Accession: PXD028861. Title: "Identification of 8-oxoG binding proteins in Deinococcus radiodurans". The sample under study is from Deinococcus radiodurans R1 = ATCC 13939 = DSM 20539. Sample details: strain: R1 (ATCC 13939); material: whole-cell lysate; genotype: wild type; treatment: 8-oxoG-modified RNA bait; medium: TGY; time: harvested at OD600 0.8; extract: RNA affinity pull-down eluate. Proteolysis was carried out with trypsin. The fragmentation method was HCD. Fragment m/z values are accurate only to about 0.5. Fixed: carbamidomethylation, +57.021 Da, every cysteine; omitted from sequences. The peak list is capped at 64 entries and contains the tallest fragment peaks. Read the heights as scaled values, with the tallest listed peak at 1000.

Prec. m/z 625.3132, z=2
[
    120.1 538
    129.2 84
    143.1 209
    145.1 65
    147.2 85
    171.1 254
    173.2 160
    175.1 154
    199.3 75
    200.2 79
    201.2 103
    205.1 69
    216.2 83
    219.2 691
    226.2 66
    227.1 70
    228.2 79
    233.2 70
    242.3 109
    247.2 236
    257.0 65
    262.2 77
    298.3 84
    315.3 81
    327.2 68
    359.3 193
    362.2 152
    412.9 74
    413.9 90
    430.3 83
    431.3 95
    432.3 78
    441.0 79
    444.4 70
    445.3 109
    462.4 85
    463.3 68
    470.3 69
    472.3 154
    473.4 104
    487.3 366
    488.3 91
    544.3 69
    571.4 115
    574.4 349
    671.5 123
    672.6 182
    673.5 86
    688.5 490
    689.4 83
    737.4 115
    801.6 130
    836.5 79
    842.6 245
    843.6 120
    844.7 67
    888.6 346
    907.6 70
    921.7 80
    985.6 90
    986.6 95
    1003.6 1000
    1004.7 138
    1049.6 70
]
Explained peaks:
y1	175.1
a2	219.2
b2	247.2
y2	262.2
b3	362.2
b4-H2O	431.3
y4-NH3	470.3
y4	487.3
y4 M+1	488.3
b5-H2O	544.3
y5	574.4
y6-NH3	671.5
y6	688.5
y6 M+1	689.4
y7	801.6
y8	888.6
y9-H2O	985.6
y9-NH3	986.6
y9	1003.6
y9 M+1	1004.7
Candidates, best first:
1) FVDSLNSPQSR, probability 99%
Monoisotopic mass: 1248.6099 Da
Mass error: +1.6 ppm
Share of listed intensity explained: 50%
Cleavages seen: 8 of 10
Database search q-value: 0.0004
Protein match: Enoyl-CoA hydratase/3,2-trans-enoyl-CoA isomerase/3-hydroxyacyl-CoA dehydrogenase (DR_1487, Q9RUA4)
Position in protein: 270-280
Taxon: Deinococcus radiodurans
Measured neutral mass: 1248.612 Da
Order not shown by the fragments: F1-V2, P8-Q9